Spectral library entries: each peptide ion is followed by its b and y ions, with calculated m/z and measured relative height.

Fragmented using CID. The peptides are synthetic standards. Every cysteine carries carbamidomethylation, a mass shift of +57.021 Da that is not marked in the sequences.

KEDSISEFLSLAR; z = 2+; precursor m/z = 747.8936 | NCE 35
246.156 2.00 [y2+]
258.145 4.00 [b2+]
359.240 3.00 [y3+]
373.172 11.00 [b3+]
446.272 16.00 [y4+]
460.204 1.00 [b4+]
559.356 14.00 [y5+]
573.288 15.00 [b5+]
625.319 2.00 [b11++]
660.320 4.00 [b6+]
706.425 30.00 [y6+]
789.362 8.00 [b7+]
835.467 18.01 [y7+]
922.499 100.00 [y8+]
936.431 5.00 [b8+]
1035.583 18.01 [y9+]
1049.515 10.00 [b9+]
1122.615 35.01 [y10+]
1136.547 3.00 [b10+]
1237.642 37.01 [y11+]
1249.631 3.00 [b11+]
1320.668 4.00 [b12+]
1366.685 34.01 [y12+]

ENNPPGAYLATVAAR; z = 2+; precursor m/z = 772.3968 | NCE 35
244.093 2.00 [b2+]
246.156 1.00 [y2+]
317.193 8.00 [y3+]
358.136 2.00 [b3+]
416.262 4.00 [y4+]
517.309 9.00 [y5+]
545.306 2.00 [y11++]
588.346 11.00 [y6+]
593.833 100.00 [y12++]
650.854 18.01 [y13++]
680.300 2.00 [b7+]
701.430 11.00 [y7+]
843.363 1.00 [b8+]
864.494 21.00 [y8+]
935.531 5.00 [y9+]
956.447 1.00 [b9+]
992.552 5.00 [y10+]
1027.484 2.00 [b10+]
1089.605 24.00 [y11+]
1186.658 22.00 [y12+]
1227.600 1.00 [b12+]
1300.701 2.00 [y13+]

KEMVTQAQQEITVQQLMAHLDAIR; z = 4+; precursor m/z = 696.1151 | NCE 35
258.145 3.00 [b2+]
288.203 1.00 [y2+]
359.240 3.00 [y3+]
362.709 3.00 [y6++]
389.185 2.00 [b3+]
394.702 4.00 [b7++]
398.227 3.00 [y7++]
432.568 2.00 [y11+++]
458.731 6.00 [b8++]
463.747 6.00 [y8++]
465.591 1.00 [y12+++]
474.267 3.00 [y4+]
488.254 17.00 [b4+]
499.273 6.00 [y13+++]
520.289 4.00 [y9++]
522.761 8.00 [b9++]
536.968 11.00 [y14+++]
579.982 5.00 [y15+++]
584.319 10.00 [y10++]
587.351 27.00 [y5+]
589.301 9.00 [b5+]
622.668 17.00 [y16+++]
643.824 13.00 [b11++]
648.348 18.99 [y11++]
665.354 16.00 [y17+++]
717.360 13.00 [b6+]
724.410 3.00 [y6+]
731.720 3.00 [y19+++]
732.370 6.00 [b19+++]
743.882 8.00 [b13++]
748.406 100.00 [y13++]
765.402 25.00 [y20+++]
770.064 4.00 [b20+++]
788.397 11.00 [b7+]
795.447 6.00 [y7+]
798.425 6.00 [y21+++]
804.948 70.02 [y14++]
807.911 8.00 [b14++]
832.086 4.00 [b22+++]
842.105 6.00 [y22+++]
869.469 50.98 [y15++]
871.941 4.00 [b15++]
885.119 10.00 [y23+++]
916.456 13.00 [b8+]
926.488 5.00 [y8+]
928.483 7.00 [b16++]
933.499 43.99 [y16++]
994.003 2.00 [b17++]
997.528 7.00 [y17++]
1033.047 3.00 [y18++]
1039.572 1.00 [y9+]
1044.514 2.00 [b9+]
1173.557 3.00 [b10+]
1286.641 1.00 [b11+]

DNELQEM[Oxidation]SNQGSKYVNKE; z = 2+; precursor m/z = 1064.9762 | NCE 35
390.198 36.35 [y3+]
472.204 36.35 [b4+]
489.267 18.18 [y4+]
600.262 9.09 [b5+]
652.330 72.71 [y5+]
700.827 18.18 [y12++]
729.305 9.09 [b6+]
780.425 45.46 [y6+]
820.846 36.35 [b14++]
829.378 18.18 [y14++]
867.457 36.35 [y7+]
876.340 18.18 [b7+]
885.920 90.92 [y15++]
924.479 72.71 [y8+]
950.441 100.00 [y16++]
991.450 54.54 [b17++]
1007.463 90.92 [y17++]
1166.580 27.27 [y10+]
1205.474 27.27 [b10+]
1253.612 63.62 [y11+]
1400.647 36.35 [y12+]
1477.622 9.09 [b13+]
1529.690 45.46 [y13+]
1640.686 18.18 [b14+]
1657.749 9.09 [y14+]
1739.754 36.35 [b15+]

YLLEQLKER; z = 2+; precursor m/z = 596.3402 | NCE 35
175.119 6.00 [y1+]
277.155 33.01 [b2+]
304.162 16.00 [y2+]
337.203 4.00 [y5++]
390.239 11.00 [b3+]
401.725 7.00 [y6++]
432.257 20.00 [y3+]
444.763 3.00 [b7++]
458.267 100.00 [y7++]
509.284 2.00 [b8++]
514.809 32.01 [y8++]
519.281 10.00 [b4+]
545.341 27.00 [y4+]
647.340 8.00 [b5+]
673.399 42.99 [y5+]
760.424 8.00 [b6+]
802.442 49.00 [y6+]
888.519 3.00 [b7+]
915.526 60.99 [y7+]
1017.562 9.00 [b8+]
1028.610 3.00 [y8+]

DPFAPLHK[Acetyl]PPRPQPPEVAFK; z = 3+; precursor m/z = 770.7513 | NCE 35
360.155 8.93 [b3+]
431.193 10.71 [b4+]
464.287 5.36 [y4+]
633.354 1.79 [y11++]
641.329 3.57 [b6+]
681.880 19.64 [y12++]
690.382 3.57 [y6+]
762.410 16.07 [b13++]
835.462 16.07 [y14++]
892.004 3.57 [y15++]
915.493 1.79 [y8+]
923.984 7.14 [b16++]
940.531 100.00 [y16++]
948.494 5.36 [b8+]
973.518 5.36 [b17++]
976.049 26.79 [y17++]
1009.036 7.14 [b18++]
1012.546 1.79 [y9+]
1049.583 12.50 [y18++]
1082.571 14.29 [b19++]
1362.753 3.57 [y12+]

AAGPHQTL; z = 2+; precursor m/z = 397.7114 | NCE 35
132.102 11.00 [y1+]
143.081 27.00 [b2+]
200.103 7.00 [b3+]
233.150 6.00 [y2+]
249.637 1.00 [y4++]
281.640 5.00 [b6++]
326.674 100.00 [y6++]
332.164 22.00 [b7++]
361.208 3.00 [y3+]
362.193 21.00 [y7++]
434.215 6.00 [b5+]
498.267 3.00 [y4+]
562.273 7.00 [b6+]
595.320 9.00 [y5+]
652.341 96.00 [y6+]
663.321 37.99 [b7+]
723.378 4.00 [y7+]

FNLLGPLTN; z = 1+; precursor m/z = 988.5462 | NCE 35
444.245 45.21 [y4+]
501.267 79.44 [y5+]
545.308 12.33 [b5+]
614.351 20.54 [y6+]
642.361 12.33 [b6+]
727.435 42.46 [y7+]
755.445 24.66 [b7+]
841.478 24.66 [y8+]
856.493 100.00 [b8+]

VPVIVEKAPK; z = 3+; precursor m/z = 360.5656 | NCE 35
197.128 3.00 [b2+]
392.750 2.00 [y7++]
409.281 2.00 [b4+]
442.284 13.00 [y8++]
443.298 7.00 [y4+]
490.811 100.00 [y9++]
671.409 1.00 [y6+]
784.493 2.00 [y7+]

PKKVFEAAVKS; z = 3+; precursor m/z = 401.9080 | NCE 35
226.155 9.38 [b2+]
234.145 12.50 [y2+]
300.697 18.75 [b5++]
333.213 12.50 [y3+]
354.250 3.12 [b3+]
365.218 37.50 [b6++]
376.203 3.12 [y7++]
436.255 43.75 [b8++]
453.318 6.25 [b4+]
475.287 37.50 [y5+]
485.790 100.00 [b9++]
489.785 28.12 [y9++]
549.837 46.88 [b10++]
553.832 25.00 [y10++]
600.387 6.25 [b5+]
604.330 9.38 [y6+]
729.429 6.25 [b6+]
800.466 3.12 [b7+]
871.504 6.25 [b8+]
970.572 15.62 [b9+]